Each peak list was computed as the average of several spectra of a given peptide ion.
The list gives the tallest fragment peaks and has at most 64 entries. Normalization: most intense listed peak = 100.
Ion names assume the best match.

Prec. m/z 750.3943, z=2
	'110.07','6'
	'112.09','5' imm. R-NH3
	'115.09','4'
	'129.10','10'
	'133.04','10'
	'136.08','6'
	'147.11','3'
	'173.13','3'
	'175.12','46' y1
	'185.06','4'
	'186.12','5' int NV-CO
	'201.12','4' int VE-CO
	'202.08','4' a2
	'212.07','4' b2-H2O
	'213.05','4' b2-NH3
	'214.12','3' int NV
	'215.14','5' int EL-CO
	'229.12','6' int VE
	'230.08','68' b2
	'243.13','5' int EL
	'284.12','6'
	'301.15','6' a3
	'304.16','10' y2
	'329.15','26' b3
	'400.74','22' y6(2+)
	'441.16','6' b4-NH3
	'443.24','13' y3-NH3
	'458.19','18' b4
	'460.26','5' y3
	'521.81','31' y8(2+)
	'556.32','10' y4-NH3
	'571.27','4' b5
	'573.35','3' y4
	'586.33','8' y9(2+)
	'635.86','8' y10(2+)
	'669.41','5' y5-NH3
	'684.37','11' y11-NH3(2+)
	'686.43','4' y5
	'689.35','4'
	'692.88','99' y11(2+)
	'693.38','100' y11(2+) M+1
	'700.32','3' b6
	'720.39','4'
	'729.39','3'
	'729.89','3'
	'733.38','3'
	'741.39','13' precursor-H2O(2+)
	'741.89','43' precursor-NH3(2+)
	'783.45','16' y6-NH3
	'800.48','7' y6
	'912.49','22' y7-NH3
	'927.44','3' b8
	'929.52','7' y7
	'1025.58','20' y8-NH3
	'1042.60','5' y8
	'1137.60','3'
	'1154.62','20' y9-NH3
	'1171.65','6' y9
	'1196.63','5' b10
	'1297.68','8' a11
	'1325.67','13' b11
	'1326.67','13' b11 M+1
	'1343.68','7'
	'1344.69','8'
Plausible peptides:
* DNVELENLIRER, firm
PTMs: none; Formula: C62H106N20O23

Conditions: Sample organism: Homo sapiens. Precursor fragmentation: HCD.